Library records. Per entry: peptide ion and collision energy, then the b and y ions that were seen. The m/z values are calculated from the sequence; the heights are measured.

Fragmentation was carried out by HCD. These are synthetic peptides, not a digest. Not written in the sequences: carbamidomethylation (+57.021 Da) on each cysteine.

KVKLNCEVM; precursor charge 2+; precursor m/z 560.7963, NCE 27
1. 150.058 <48> (y1)
2. 228.171 <13> (b2)
3. 249.127 <41> (y2)
4. 356.266 <8> (b3)
5. 372.215 <3> (b6^2)
6. 378.169 <1> (y3)
7. 436.737 <76> (b7^2)
8. 469.350 <10> (b4)
9. 486.271 <100> (b8^2)
10. 538.200 <4> (y4)
11. 583.393 <9> (b5)
12. 652.243 <3> (y5)
13. 743.423 <8> (b6)
14. 765.327 <3> (y6)
15. 872.466 <69> (b7)
16. 893.422 <19> (y7)
17. 971.534 <44> (b8)
18. 992.490 <11> (y8)

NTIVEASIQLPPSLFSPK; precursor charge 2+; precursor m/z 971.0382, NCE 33
1. 147.113 <3> (y1)
2. 216.098 <16> (b2)
3. 244.166 <8> (y2)
4. 329.182 <23> (b3)
5. 331.198 <8> (y3)
6. 428.250 <10> (b4)
7. 478.266 <5> (y4)
8. 493.289 <3> (y9^2)
9. 557.293 <6> (b5)
10. 591.350 <3> (y5)
11. 628.330 <6> (b6)
12. 678.382 <3> (y6)
13. 715.362 <3> (b7)
14. 775.435 <6> (y7)
15. 872.488 <100> (y8)
16. 956.505 <2> (b9)
17. 985.572 <16> (y9)
18. 1069.589 <2> (b10)
19. 1113.630 <8> (y10)
20. 1226.714 <5> (y11)
21. 1313.746 <7> (y12)
22. 1384.783 <5> (y13)
23. 1513.826 <3> (y14)

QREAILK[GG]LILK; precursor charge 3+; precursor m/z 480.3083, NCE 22
1. 147.113 <62> (y1)
2. 260.197 <44> (y2)
3. 299.669 <20> (b5^2)
4. 364.755 <24> (y5^2)
5. 373.281 <29> (y3)
6. 421.297 <51> (y6^2)
7. 477.280 <35> (b7^2)
8. 485.247 <58> (b4)
9. 486.365 <45> (y4)
10. 533.822 <33> (b8^2)
11. 590.364 <48> (b9^2)
12. 598.331 <100> (b5)
13. 646.906 <58> (b10^2)
14. 711.415 <50> (b6)
15. 728.503 <75> (y5)
16. 841.587 <59> (y6)
17. 1066.637 <6> (b8)

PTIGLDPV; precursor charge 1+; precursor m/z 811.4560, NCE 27
1. 215.139 <8> (y2)
2. 312.192 <3> (b3)
3. 330.166 <4> (y3)
4. 369.213 <5> (b4)
5. 482.297 <14> (b5)
6. 500.271 <5> (y5)
7. 597.324 <100> (b6)
8. 613.356 <10> (y6)